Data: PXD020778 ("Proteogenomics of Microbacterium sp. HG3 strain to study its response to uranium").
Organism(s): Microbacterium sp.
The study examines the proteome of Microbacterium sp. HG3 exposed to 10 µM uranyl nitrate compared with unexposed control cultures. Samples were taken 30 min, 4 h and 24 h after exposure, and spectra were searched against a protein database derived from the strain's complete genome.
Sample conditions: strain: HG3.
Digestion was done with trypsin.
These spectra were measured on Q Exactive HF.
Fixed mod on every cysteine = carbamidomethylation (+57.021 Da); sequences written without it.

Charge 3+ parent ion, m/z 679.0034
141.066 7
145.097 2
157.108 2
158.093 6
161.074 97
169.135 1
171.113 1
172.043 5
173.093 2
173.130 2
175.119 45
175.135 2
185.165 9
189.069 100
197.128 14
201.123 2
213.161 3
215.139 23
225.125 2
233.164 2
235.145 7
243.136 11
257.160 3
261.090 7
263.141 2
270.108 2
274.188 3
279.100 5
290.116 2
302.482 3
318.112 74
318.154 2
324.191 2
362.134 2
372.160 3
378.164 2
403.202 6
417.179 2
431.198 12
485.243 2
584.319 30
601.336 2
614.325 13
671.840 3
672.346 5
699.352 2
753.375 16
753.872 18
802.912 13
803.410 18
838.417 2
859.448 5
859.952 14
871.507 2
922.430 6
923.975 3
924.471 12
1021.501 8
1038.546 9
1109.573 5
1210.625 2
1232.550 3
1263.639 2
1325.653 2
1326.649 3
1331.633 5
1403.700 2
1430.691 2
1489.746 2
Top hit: GMEIVYDTASLRDYFVR
Probability: 0.99
Modifications: none | Formula: C91H139N23O28S | Monoisotopic mass: 2033.9881 Da | Precursor mass error: +0.2 ppm | Matched intensity: 84% | Cleavages seen: 10 of 16 | Protein: Carbamoyl phosphate synthase large chain (carB, A0AAJ5VEA5) | Protein positions: 721-737 | Stretches of unproven order: G1-M2, T8-R12, Y14-F15
Peak labels: internal TA-CO = 145.097 | y1-H2O+ = 157.108 | y1-NH3+ = 158.093 | a2+ = 161.074 | internal TA = 173.093 | internal SL-CO = 173.130 | y1+ = 175.119 | internal IV-CO = 185.165 | b2+ = 189.069 | internal SL = 201.123 | internal IV = 213.161 | internal EI-CO = 215.139 | internal EI-H2O = 225.125 | internal VY-CO = 235.145 | internal EI = 243.136 | y2-NH3+ = 257.160 | internal ME = 261.090 | internal VY = 263.141 | y2+ = 274.188 | internal YD = 279.100 | a3+ = 290.116 | b3+ = 318.112 | internal VYD = 378.164 | a4+ = 403.202 | b4+ = 431.198 | y4+ = 584.319 | y10++ = 614.325 | y11++ = 671.840 | y5+ = 699.352 | y12++ = 753.375 | y12++ 13C = 753.872 | y13++ = 802.912 | y13++ 13C = 803.410 | y6-NH3+ = 838.417 | y14++ = 859.448 | b16-NH3++ = 922.430 | y15++ = 923.975 | y8-NH3+ = 1038.546 | y9-NH3+ = 1109.573 | y10-NH3+ = 1210.625 | y11-NH3+ = 1325.653 | y11-NH3+ 13C = 1326.649